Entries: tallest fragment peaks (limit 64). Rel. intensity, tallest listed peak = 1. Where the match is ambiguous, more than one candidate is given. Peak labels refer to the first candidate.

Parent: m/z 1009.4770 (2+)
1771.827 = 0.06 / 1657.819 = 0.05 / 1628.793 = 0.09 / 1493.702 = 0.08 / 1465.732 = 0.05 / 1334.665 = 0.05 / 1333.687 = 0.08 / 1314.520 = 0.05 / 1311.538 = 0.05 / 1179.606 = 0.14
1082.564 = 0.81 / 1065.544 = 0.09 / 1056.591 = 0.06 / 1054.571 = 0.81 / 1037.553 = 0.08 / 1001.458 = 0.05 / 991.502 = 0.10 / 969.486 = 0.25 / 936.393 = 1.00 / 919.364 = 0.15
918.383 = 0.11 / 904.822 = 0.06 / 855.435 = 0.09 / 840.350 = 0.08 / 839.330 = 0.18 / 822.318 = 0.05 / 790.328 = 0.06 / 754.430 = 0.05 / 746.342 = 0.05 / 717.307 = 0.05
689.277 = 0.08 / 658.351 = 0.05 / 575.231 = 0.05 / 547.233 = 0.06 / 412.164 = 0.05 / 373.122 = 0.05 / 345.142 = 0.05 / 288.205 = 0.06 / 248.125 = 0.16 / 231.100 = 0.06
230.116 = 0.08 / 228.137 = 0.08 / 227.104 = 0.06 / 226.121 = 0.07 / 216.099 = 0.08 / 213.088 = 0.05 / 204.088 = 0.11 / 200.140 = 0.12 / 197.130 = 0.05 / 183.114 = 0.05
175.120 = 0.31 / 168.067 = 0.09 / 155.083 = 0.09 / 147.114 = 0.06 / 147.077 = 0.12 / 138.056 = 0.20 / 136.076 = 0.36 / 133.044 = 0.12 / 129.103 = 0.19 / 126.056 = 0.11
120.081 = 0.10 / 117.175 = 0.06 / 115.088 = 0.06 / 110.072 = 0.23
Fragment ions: 936.393 -> y8, 1082.564 -> b9, 1054.571 -> a9, 136.076 -> Y immonium, 969.486 -> b8, 839.330 -> y7, 248.125 -> y2, 919.364 -> y8-NH3, 1179.606 -> b10, 133.044 -> C(cam) immonium, 200.140 -> a2, 147.077 -> y1, 918.383 -> y8-H2O, 155.083 -> int PG, 1065.544 -> b9-NH3, 855.435 -> b7, 689.277 -> int PPGC[Carbamidomethyl]YN, 1333.687 -> b12, 216.099 -> int NT, 1493.702 -> b13, 228.137 -> b2, 230.116 -> y2-H2O, 231.100 -> y2-NH3, 822.318 -> y7-NH3, 345.142 -> y3-NH3, 412.164 -> int PPGC[Carbamidomethyl], 575.231 -> int PPGC[Carbamidomethyl]Y, 1465.732 -> a13, 658.351 -> b12-H2O^2
ID: NLENIRDNLPPGC[Carbamidomethyl]YNTQ [99%]
PTMs: carbamidomethylation on C13; Elemental formula: C84H132N26O30S; Monoisotopic mass: 2016.9323 Da; Explained intensity: 65%; Protein match: Laminin subunit gamma-2 (LAMC2, Q13753); Observed mass: 2016.939 Da; Cleavage: one end was not made by the enzyme; Stretches of unproven order: N1-L2, E3-D7, P11-G12, Y14-N15

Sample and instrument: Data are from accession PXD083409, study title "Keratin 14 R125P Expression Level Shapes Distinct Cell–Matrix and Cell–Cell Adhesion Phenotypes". The sample originates from Homo sapiens. Sample details: material: integrin adhesion complexes from keratinocytes; time: 72 h culture; extract: DTBP-crosslinked integrin adhesion complex isolation, in-gel trypsin digestion. Digestion of the proteins employed trypsin. Mass spectrometer used: Q Exactive HF.